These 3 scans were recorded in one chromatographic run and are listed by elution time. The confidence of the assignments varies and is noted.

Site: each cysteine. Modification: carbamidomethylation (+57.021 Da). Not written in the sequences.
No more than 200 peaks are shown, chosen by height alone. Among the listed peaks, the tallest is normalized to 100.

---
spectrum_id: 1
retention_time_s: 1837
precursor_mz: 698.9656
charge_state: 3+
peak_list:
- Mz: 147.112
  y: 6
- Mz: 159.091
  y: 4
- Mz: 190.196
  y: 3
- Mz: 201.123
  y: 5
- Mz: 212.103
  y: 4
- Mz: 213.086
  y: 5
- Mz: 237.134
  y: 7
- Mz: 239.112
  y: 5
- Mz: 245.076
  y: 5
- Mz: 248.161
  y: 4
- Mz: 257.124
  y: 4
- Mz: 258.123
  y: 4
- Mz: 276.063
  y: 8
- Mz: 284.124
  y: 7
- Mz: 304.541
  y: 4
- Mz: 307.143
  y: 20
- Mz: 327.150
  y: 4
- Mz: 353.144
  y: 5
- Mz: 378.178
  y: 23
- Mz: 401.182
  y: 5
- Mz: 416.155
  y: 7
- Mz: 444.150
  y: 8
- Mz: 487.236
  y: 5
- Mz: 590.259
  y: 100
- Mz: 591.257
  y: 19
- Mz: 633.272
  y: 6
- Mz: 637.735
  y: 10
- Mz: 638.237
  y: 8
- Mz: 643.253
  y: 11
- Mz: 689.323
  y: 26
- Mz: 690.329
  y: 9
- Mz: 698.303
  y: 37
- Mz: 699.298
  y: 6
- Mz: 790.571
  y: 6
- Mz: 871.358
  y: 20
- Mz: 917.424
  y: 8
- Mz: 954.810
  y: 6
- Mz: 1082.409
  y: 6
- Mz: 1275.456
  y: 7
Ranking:
- QQCKDIDECDIVPDACK as its M+1 isotope: about even, 55%
- Q(deam)QCKDIDECDIVPDACK: less likely, 20%
- QQ(deam)CKDIDECDIVPDACK: less likely, 15%
Assigned peaks under the best match:
- y1, 147.112
- internal PD, 213.086
- b2-18, 239.112
- internal DE, 245.076
- b2, 257.124
- internal CD, 276.063
- internal PDA, 284.124
- y2, 307.143
- y3, 378.178
- internal PDAC, 444.150
- y5, 590.259
- y5+i, 591.257
- b10-18(2+), 637.735
- b10-18(2+)+i, 638.237
- b5-17, 643.253
- y6, 689.323
- y6+i, 690.329
- b7-17, 871.358
- y8, 917.424
- b10-17, 1275.456

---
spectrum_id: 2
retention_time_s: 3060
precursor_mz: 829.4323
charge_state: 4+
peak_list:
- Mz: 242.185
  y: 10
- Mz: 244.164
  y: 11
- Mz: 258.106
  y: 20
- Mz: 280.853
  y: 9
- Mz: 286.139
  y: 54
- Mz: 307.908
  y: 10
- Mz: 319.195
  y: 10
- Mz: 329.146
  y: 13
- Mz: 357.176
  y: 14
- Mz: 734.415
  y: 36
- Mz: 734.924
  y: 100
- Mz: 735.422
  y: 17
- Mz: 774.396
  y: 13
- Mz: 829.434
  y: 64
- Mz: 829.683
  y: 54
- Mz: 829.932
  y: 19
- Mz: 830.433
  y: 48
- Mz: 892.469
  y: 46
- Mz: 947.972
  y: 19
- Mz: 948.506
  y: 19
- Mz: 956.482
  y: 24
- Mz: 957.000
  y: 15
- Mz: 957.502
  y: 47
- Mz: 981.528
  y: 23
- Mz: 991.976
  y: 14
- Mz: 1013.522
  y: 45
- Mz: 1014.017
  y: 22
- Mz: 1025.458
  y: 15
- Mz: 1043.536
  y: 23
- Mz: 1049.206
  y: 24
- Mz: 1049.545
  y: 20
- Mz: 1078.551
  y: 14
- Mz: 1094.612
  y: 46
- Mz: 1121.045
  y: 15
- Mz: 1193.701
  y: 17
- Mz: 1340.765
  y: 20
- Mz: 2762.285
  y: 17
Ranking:
- AVDAALKKYNSQNQSNNQFVLYRITEATK: highly likely, 90%
Chemical formula: C145H232N42O47
Assigned peaks:
- internal LK, 242.185
- internal DAA, 258.106
- b3, 286.139
- y3, 319.195
- b4, 357.176
- y12(2+), 734.924
- y12(2+)+i, 735.422
- p(4+), 829.434
- p(4+)+i, 829.683
- p(4+)+2i, 829.932
- y15(2+), 892.469
- y16-17(2+), 947.972
- y16(2+), 956.482
- y8, 981.528
- y17(2+), 1013.522
- y17(2+)+i, 1014.017
- y9, 1094.612
- y19(2+), 1121.045
- y10, 1193.701
- y11, 1340.765

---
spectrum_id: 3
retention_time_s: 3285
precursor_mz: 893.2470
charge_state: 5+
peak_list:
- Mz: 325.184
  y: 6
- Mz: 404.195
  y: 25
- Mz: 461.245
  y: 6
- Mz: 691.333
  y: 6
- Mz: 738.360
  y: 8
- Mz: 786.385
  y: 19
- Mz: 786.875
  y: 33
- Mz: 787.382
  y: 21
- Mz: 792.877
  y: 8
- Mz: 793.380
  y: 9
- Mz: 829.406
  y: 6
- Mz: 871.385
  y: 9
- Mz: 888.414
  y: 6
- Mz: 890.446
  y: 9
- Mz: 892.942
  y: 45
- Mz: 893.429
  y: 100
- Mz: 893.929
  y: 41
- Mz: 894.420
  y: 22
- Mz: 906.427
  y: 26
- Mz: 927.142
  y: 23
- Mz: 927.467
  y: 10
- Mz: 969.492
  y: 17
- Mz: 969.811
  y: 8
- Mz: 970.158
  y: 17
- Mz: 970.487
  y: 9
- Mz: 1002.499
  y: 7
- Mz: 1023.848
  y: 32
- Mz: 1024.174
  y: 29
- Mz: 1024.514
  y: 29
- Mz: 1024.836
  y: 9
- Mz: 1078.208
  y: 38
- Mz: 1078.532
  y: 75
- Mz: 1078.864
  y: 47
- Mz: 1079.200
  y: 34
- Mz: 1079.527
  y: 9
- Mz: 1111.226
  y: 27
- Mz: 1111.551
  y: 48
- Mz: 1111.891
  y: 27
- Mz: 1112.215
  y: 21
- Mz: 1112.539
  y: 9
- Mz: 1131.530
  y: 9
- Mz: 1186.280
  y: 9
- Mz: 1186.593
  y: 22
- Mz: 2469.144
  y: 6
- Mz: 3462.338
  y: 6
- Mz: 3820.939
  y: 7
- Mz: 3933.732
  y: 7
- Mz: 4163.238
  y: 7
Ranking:
- ANKFTETNPQVYYQASLRPYGVTVYHSLRQPYATNPCK: highly likely, 90%
Chemical formula: C201H301N55O59S
Assigned peaks:
- internal PQV, 325.184
- y3, 404.195
- b4, 461.245
- b6, 691.333
- y13(2+), 786.385
- b8-18, 888.414
- b8, 906.427
- y25(3+), 969.492
- y26(3+), 1023.848
- y26(3+)+i, 1024.174
- y26(3+)+2i, 1024.514
- y27(3+), 1078.208
- y28(3+), 1111.226
- y28(3+)+i, 1111.551
- y28(3+)+2i, 1111.891
- b10, 1131.530
- y30(3+), 1186.280
- b20(2+), 1186.593

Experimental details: The sample was prepared from Homo sapiens. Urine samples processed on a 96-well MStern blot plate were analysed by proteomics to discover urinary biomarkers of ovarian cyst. Cleaved with trypsin. Peptide fragmentation: HCD.